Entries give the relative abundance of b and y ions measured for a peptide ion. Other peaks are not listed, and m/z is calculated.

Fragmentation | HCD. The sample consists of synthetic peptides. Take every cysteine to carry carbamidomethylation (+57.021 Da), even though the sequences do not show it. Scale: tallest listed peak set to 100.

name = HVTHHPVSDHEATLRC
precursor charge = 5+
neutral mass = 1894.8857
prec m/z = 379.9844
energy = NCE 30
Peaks
#1 179.048 18 y1
#2 237.135 26 b2
#3 306.654 43 b5++
#4 335.150 100 y2
#5 338.182 11 b3
#6 355.180 6 b6++
#7 383.185 27 b10+++
#8 426.199 23 b11+++
#9 443.714 9 y7++
#10 448.234 50 y3
#11 449.878 10 b12+++
#12 475.241 40 b4
#13 505.744 39 b9++
#14 549.281 22 y4
#15 574.273 12 b10++
#16 612.300 19 b5
#17 620.318 19 y5
#18 749.361 8 y6

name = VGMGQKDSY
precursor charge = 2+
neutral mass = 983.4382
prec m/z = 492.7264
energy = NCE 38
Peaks
#1 157.097 45 b2
#2 182.081 50 y1
#3 269.113 15 y2
#4 288.138 3 b3
#5 345.159 2 b4
#6 384.140 1 y3
#7 414.681 2 y7++
#8 473.218 3 b5
#9 512.235 100 y4
#10 640.294 10 y5
#11 697.315 62 y6
#12 716.340 7 b7
#13 803.372 4 b8
#14 828.356 11 y7
#15 885.377 44 y8

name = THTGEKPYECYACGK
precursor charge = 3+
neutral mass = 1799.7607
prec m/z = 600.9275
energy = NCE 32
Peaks
#1 147.113 13 y1
#2 204.134 19 y2
#3 239.114 100 b2
#4 340.162 12 b3
#5 364.165 23 y3
#6 376.190 2 b7++
#7 379.652 3 y6++
#8 435.202 18 y4
#9 457.722 3 b8++
#10 526.226 7 b5
#11 574.231 18 y9++
#12 598.265 17 y5
#13 602.259 5 b10++
#14 638.278 17 y10++
#15 654.321 4 b6
#16 683.790 3 b11++
#17 702.800 2 y11++
#18 719.309 2 b12++
#19 731.310 16 y12++
#20 758.296 29 y6
#21 781.834 79 y13++
#22 887.339 17 y7
#23 1050.402 13 y8
#24 1147.455 60 y9
#25 1275.550 3 y10

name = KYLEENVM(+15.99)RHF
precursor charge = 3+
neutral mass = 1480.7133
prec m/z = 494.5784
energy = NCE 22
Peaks
#1 166.086 16 y1
#2 292.166 4 b2
#3 353.179 4 y5++
#4 389.193 2 b6++
#5 410.200 5 y6++
#6 459.246 3 y3
#7 474.721 5 y7++
#8 534.292 3 b4
#9 539.243 9 y8++
#10 595.785 34 y9++
#11 606.282 12 y4
#12 658.824 17 b10++
#13 663.335 6 b5
#14 677.316 100 y10++
#15 705.350 3 y5
#16 777.378 7 b6

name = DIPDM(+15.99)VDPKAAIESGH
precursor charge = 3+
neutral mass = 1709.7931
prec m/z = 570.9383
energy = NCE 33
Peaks
#1 156.077 82 y1
#2 213.098 10 y2
#3 229.118 15 b2
#4 300.130 20 y3
#5 406.717 11 y8++
#6 429.173 12 y4
#7 455.243 100 y9++
#8 512.757 1 y10++
#9 542.257 12 y5
#10 562.291 3 y11++
#11 613.294 12 y6
#12 635.808 7 y12++
#13 684.331 26 y7
#14 693.322 8 y13++
#15 741.848 26 y14++
#16 812.426 3 y8
#17 909.479 18 y9
#18 1024.506 2 y10

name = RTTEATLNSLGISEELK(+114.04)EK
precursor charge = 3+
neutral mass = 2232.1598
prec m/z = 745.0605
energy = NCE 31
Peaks
#1 147.113 6 y1
#2 276.155 6 y2
#3 330.669 3 b6++
#4 359.204 1 b3
#5 387.211 4 b7++
#6 444.233 9 b8++
#7 445.235 1 y6++
#8 487.749 47 b9++
#9 488.246 22 b4
#10 488.751 9 y7++
#11 518.293 26 y3
#12 544.291 3 b10++
#13 545.293 5 y8++
#14 559.283 13 b5
#15 572.801 10 b11++
#16 573.804 5 y9++
#17 630.346 4 y10++
#18 631.377 22 y4
#19 660.331 35 b6
#20 672.859 2 b13++
#21 760.420 20 y5
#22 773.415 41 b7
#23 887.458 25 b8
#24 889.463 27 y6
#25 974.490 44 b9
#26 976.495 100 y7
#27 1087.574 15 b10
#28 1089.579 19 y8
#29 1144.596 50 b11
#30 1146.600 75 y9
#31 1257.680 4 b12
#32 1259.684 10 y10
#33 1346.716 4 y11
#34 1460.759 2 y12

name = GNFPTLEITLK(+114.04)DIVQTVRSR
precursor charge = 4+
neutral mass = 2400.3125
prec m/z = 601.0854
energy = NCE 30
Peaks
#1 172.072 29 b2
#2 319.140 8 b3
#3 423.251 2 y7++
#4 439.253 5 y10+++
#5 476.948 7 y11+++
#6 479.793 7 y8++
#7 510.630 8 y12+++
#8 537.307 14 y9++
#9 548.325 3 y13+++
#10 591.339 2 y14+++
#11 629.034 5 y15+++
#12 658.376 13 y10++
#13 662.716 6 y16+++
#14 695.067 100 y17+++
#15 714.918 7 y11++
#16 744.090 16 y18+++
#17 765.442 24 y12++
#18 821.984 21 y13++
#19 886.505 32 y14++
#20 943.047 24 y15++
#21 993.571 20 y16++

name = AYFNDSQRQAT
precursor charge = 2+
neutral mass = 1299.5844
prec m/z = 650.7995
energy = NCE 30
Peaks
#1 120.066 16 y1
#2 191.103 8 y2
#3 235.108 100 b2
#4 319.161 8 y3
#5 382.176 14 b3
#6 460.215 12 y8++
#7 475.262 22 y4
#8 496.219 3 b4
#9 533.749 14 y9++
#10 555.752 9 b9++
#11 591.270 6 b10++
#12 603.321 16 y5
#13 611.246 6 b5
#14 615.281 5 y10++
#15 690.353 53 y6
#16 805.380 56 y7
#17 919.423 100 y8
#18 1066.491 88 y9
#19 1110.496 9 b9

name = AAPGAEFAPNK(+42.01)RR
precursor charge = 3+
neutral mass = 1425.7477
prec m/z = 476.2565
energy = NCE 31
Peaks
#1 143.081 4 b2
#2 175.119 2 y1
#3 356.714 2 y5++
#4 392.233 2 y6++
#5 465.767 14 y7++
#6 530.288 10 y8++
#7 565.807 23 y9++
#8 594.318 100 y10++
#9 642.844 39 y11++
#10 712.421 1 y5

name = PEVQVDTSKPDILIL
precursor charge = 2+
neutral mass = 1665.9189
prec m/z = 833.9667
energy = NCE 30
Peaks
#1 132.102 3 y1
#2 227.103 100 b2
#3 245.186 21 y2
#4 326.171 86 b3
#5 358.270 2 y3
#6 454.230 49 b4
#7 553.298 31 b5
#8 598.793 14 b11++
#9 655.335 17 b12++
#10 668.325 22 b6
#11 683.434 9 y6
#12 711.877 15 b13++
#13 768.419 4 b14++
#14 769.373 9 b7
#15 811.529 4 y7
#16 856.405 10 b8
#17 898.561 3 y8
#18 984.500 12 b9
#19 999.608 4 y9
#20 1114.635 10 y10
#21 1213.704 9 y11
#22 1309.663 8 b12
#23 1341.762 5 y12
#24 1422.747 10 b13
#25 1440.831 5 y13

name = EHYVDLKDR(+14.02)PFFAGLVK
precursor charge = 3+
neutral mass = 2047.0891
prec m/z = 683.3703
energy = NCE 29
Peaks
#1 147.113 20 y1
#2 246.181 10 y2
#3 267.109 54 b2
#4 416.287 3 y4
#5 430.172 22 b3
#6 524.819 9 y9++
#7 529.241 4 b4
#8 582.332 4 y10++
#9 585.799 1 b9++
#10 644.267 4 b5
#11 646.380 6 y11++
#12 702.922 20 y12++
#13 757.352 1 b6
#14 760.435 31 y13++
#15 809.969 45 y14++
#16 845.423 7 b14++
#17 878.513 4 y8
#18 885.446 1 b7
#19 891.501 100 y15++
#20 901.965 16 b15++
#21 951.499 7 b16++
#22 1048.630 3 y9

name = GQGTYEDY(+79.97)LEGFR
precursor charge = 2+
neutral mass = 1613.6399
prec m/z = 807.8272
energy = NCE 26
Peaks
#1 175.119 29 y1
#2 186.087 54 b2
#3 243.109 18 b3
#4 322.187 11 y2
#5 344.156 19 b4
#6 379.209 47 y3
#7 490.200 4 y7++
#8 507.220 5 b5
#9 508.251 33 y4
#10 621.336 32 y5
#11 636.253 26 y9++
#12 686.776 13 y10++
#13 715.287 26 y11++
#14 779.317 17 y12++
#15 864.365 31 y6
#16 979.392 80 y7
#17 1108.435 61 y8
#18 1236.446 4 b10
#19 1271.498 100 y9
#20 1372.546 17 y10
#21 1429.567 62 y11